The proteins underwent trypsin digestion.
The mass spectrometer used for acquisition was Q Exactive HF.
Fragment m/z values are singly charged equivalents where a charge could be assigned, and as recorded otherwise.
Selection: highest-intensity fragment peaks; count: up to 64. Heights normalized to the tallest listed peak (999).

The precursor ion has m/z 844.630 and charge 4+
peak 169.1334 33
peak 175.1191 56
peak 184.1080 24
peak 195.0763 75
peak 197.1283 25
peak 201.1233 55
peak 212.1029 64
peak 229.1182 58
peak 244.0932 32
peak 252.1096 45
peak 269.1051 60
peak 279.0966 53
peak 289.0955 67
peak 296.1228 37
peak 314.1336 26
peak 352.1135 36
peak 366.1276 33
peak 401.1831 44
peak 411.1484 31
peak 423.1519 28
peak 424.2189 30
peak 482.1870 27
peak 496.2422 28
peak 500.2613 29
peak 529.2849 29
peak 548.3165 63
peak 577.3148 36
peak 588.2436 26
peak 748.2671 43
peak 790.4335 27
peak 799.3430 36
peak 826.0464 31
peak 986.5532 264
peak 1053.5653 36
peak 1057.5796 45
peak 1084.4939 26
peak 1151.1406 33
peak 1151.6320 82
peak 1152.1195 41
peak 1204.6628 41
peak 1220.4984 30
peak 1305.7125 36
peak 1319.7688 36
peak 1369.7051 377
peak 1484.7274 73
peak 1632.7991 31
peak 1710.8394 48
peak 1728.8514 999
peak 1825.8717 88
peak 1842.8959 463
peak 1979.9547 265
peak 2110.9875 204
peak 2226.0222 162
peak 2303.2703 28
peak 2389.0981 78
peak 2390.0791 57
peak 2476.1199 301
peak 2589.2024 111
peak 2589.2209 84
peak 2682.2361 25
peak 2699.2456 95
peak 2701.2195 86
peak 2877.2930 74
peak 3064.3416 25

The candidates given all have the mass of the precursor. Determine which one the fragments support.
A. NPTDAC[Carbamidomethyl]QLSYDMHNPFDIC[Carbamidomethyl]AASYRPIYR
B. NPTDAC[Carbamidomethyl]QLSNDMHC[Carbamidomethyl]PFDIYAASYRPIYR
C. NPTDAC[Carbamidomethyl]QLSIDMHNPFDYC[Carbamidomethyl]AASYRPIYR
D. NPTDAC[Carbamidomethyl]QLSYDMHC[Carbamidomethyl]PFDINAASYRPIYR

A, i.e. NPTDAC[Carbamidomethyl]QLSYDMHNPFDIC[Carbamidomethyl]AASYRPIYR. Ion types: b and y; matched: 15 for A, 8 for B, 9 for C and 13 for D.

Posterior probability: 0.99
Interpreted peaks:
| m/z | ion |
|---|---|
| 175.1191 | y1 |
| 184.1080 | a2 |
| 195.0763 | b2-NH3 |
| 201.1233 | internal-LS |
| 212.1029 | b2 |
| 229.1182 | internal-DI |
| 252.1096 | internal-HN |
| 269.1051 | internal-MH |
| 279.0966 | internal-YD |
| 289.0955 | internal-C[Carbamidomethyl]Q |
| 296.1228 | b3-NH3 |
| 314.1336 | internal-PTD |
| 366.1276 | internal-SYD |
| 411.1484 | b4-NH3 |
| 482.1870 | b5-NH3 |
| 548.3165 | y4 |
| 826.0464 | y20+++ |
| 1369.7051 | y11 |
| 1484.7274 | y12 |
| 1710.8394 | y14-H2O |
| 1728.8514 | y14 |
| 1825.8717 | y15-NH3 |
| 1842.8959 | y15 |
| 1979.9547 | y16 |
| 2110.9875 | y17 |
| 2226.0222 | y18 |
| 2389.0981 | y19 |
| 2476.1199 | y20 |
| 2589.2024 | y21 |
| 2699.2456 | y22-H2O |
| 2877.2930 | y23 |